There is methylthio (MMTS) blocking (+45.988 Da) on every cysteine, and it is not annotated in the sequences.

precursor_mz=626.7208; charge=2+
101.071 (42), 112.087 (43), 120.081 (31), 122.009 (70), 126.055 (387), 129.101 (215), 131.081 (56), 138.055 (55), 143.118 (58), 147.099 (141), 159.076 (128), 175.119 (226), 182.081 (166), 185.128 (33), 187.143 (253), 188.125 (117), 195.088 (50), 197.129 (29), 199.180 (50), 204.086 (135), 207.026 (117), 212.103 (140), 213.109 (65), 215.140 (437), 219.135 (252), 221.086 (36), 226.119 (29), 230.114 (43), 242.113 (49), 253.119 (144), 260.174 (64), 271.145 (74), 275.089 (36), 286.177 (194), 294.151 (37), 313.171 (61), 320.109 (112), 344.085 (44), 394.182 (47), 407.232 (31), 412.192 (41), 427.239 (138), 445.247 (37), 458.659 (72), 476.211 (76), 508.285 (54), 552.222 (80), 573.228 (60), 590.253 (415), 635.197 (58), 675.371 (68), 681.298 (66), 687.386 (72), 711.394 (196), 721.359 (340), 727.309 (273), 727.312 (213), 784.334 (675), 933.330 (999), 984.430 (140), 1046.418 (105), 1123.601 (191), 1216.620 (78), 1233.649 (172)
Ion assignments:
175.119: y1
476.211: y4
590.253: y5
727.312: y6
784.334: y7
933.330: y8
1046.418: y9
552.222: y10^2
207.026: b2
320.109: b3
573.228: y5-NH3
458.659: y8-NH3^2
122.009: a1
344.085: internal CGH
112.087: imm. R-NH3
Putative peptide: CGLCGHNDGER (0.99)
PTMs: only the fixed ones | Molecular formula: C45H73N17O17S4 | Backbone bonds with an ion: 8 of 10 | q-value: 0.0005 | Neutral mass: 1251.427 Da | Termini: one end was not made by the enzyme

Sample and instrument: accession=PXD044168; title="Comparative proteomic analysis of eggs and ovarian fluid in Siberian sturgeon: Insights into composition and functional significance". Sample origin: Acipenser baerii. Egg proteins extracted in urea/CHAPS lysis buffer; FASP digestion with TCEP/MMTS and trypsin; Evosep One 88 min gradient on C18 AQ column; Orbitrap Exploris 480 data-dependent acquisition, top 40, HCD NCE 30%. Protein cleavage by trypsin. Spectra from Orbitrap Exploris 480.